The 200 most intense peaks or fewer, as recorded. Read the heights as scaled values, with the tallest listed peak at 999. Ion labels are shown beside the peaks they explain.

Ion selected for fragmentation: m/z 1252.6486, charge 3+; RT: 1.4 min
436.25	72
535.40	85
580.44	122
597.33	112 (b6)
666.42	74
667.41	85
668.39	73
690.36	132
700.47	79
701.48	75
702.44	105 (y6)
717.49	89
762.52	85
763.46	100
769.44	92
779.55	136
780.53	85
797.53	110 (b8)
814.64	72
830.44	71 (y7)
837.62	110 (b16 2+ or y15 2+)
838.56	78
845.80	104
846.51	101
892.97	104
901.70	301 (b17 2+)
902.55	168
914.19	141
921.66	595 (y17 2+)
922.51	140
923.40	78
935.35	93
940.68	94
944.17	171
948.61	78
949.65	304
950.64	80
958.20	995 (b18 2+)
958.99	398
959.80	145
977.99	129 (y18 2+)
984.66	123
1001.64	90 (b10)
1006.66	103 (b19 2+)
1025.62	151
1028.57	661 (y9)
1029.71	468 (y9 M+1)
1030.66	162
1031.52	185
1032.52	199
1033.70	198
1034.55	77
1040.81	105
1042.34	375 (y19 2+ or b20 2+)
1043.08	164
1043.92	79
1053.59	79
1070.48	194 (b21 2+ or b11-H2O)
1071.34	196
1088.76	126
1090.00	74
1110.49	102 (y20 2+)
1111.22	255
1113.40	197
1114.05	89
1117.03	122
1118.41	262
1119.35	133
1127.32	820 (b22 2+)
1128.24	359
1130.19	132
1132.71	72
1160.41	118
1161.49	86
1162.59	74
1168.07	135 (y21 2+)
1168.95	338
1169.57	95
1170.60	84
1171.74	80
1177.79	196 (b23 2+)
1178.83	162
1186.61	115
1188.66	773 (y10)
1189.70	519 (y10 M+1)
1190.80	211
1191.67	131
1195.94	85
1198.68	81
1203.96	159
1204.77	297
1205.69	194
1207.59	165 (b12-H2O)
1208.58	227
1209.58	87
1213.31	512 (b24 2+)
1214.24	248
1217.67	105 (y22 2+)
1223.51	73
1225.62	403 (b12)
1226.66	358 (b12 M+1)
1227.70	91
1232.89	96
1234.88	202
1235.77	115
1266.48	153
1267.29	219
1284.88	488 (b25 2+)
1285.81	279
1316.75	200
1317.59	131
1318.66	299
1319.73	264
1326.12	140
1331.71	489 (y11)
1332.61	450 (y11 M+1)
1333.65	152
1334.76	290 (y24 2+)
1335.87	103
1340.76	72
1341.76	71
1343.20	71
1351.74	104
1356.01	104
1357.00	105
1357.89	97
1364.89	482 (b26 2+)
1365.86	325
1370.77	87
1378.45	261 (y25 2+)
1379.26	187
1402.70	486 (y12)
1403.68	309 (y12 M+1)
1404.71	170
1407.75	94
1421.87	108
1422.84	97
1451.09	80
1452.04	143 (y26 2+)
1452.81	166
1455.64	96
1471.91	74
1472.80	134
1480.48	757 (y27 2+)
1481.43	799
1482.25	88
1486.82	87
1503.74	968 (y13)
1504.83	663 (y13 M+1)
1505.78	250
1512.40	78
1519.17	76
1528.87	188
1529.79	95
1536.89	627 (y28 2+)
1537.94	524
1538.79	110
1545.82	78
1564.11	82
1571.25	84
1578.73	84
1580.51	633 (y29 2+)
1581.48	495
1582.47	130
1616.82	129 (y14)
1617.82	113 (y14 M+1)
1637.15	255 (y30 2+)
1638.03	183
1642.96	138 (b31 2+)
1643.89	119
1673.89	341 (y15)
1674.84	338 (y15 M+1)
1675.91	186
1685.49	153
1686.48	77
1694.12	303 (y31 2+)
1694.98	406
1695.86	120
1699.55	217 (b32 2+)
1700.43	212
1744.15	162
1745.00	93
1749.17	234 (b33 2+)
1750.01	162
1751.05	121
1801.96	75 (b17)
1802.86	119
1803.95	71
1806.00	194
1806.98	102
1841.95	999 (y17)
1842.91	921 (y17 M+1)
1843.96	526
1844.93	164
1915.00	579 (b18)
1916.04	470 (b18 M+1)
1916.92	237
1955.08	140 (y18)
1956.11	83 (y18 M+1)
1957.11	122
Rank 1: GNVVNLSLGFSHPVDHQLPAGITAE[+14.0157]C[+57.0215]PTQTEIVLK [0.90]
Mods: methylation on E25 and carbamidomethylation on C26
Theoretical neutral mass: 3754.9352 Da
Precursor error: -3.0 ppm
Intensity explained: 49%
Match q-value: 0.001
Precursor neutral mass: 3754.924 Da

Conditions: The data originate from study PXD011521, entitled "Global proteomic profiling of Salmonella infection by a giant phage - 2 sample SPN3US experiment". The protease used was trypsin. These spectra were measured on LTQ Orbitrap Velos. Fragment tolerance: 0.5 m/z.